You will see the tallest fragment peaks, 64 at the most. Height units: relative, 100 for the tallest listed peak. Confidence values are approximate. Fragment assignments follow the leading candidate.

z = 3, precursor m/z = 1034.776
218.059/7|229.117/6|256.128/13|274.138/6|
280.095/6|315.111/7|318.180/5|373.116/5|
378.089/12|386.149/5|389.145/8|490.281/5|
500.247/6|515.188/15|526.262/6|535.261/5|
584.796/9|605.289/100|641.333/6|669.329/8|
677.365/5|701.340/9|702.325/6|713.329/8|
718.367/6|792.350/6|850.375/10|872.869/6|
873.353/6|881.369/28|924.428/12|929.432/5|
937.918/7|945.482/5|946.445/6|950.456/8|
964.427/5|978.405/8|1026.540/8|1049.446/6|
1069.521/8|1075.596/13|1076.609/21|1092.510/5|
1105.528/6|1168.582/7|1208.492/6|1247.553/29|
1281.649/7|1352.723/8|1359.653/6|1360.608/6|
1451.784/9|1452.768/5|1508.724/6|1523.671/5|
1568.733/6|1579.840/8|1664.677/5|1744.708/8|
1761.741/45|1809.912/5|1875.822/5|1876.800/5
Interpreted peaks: 280.095: y2+ +TC[+57.0215], 713.329: y6+, 850.375: y7+ +H, 964.427: y8+ +N, 1247.553: y10+ +PW, 1664.677: y14+, 1761.741: y15+ +P, 881.369: y15++, 937.918: y16++ +L, 229.117: b2+ +DL, 389.145: b3+ +C[+57.0215], 1744.708: y15-NH3+, 872.869: y15-NH3++, 256.128: internal SVS-H2O, 274.138: internal SVS, 315.111: internal PGC[+57.0215], 378.089: internal C[+57.0215]GC[+57.0215], 386.149: internal PGC[+57.0215]A, 515.188: internal PGC[+57.0215]AE
Likeliest peptide: DLC[+57.0215]GC[+57.0215]YSVSSVLPGC[+57.0215]AEPWNHGKTFTC[+57.0215]
Estimated confidence: 90%
Modifications: carbamidomethylation on C3, carbamidomethylation on C5, carbamidomethylation on C15 and carbamidomethylation on C27
Calculated mass: 3101.3140 Da
Cleavages seen: 10 of 26
From protein: Immunoglobulin heavy constant alpha 1 (IGHA1, P01876)
Location: 178-204
Species: Homo sapiens
Termini: one end was not made by the enzyme

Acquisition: Derived from Homo sapiens. Sample conditions: material: saliva. Digestion of the proteins employed trypsin. The fragmentation method was HCD, and the measurements were made on Q Exactive.